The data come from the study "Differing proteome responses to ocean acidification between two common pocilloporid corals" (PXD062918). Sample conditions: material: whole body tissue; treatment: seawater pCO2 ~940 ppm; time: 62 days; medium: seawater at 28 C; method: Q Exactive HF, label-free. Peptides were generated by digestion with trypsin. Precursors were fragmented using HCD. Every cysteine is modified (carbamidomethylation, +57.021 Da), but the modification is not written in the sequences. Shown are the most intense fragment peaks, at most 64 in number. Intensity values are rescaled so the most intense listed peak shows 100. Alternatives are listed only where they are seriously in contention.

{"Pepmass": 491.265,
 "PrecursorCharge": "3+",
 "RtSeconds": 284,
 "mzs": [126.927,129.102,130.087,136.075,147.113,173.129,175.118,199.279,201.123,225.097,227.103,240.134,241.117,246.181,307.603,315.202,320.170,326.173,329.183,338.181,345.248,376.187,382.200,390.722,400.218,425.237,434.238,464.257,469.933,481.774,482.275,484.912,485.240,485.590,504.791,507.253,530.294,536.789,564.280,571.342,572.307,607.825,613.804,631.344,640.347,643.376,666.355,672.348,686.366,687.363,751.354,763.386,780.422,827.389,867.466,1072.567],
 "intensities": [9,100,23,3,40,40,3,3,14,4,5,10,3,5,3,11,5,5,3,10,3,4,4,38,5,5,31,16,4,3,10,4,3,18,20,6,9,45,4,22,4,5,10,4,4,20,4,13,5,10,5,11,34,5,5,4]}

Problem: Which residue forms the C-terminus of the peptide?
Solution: K (lysine).

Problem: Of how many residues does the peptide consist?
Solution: Peptide length = 13 residues.

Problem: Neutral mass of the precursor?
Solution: 1470.773 Da = 3 × (m/z − 1.00728).

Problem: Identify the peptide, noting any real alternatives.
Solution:
- KEAAPM(ox)EKPEVVK (very strong)

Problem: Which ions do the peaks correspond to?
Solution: y1-H2O (129.102) | y9²⁺ (536.789) | y3²⁺ (173.129) | y1 (147.113) | y1-NH3 (130.087) | y5 (571.342) | y9-CH4SO²⁺ (504.791) | precursor-NH3³⁺ (485.590) | y12²⁺ (672.348) | b11²⁺ (613.804) | b2-H2O (240.134) | y2 (246.181) | int(PEV) (326.173) | int(PEVV) (425.237) | y11²⁺ (607.825) | b4 (400.218) | b10²⁺ (564.280) | y9 (1072.567) | y12-CH4SO²⁺ (640.347) | precursor-CH4SO³⁺ (469.933) | y10²⁺ (572.307) | b3 (329.183) | b2-NH3 (241.117) | y3 (345.248)

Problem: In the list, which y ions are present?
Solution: y1, y2, y3, y5, y9, y10, y11 and y12.

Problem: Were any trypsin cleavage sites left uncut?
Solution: 1, after K1.

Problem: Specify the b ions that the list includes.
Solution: b3, b4, b10 and b11.

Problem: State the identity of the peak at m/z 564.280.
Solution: That's b10²⁺ at m/z 564.280, in other words the first 10 residues (KEAAPMEKPE), charge 2+.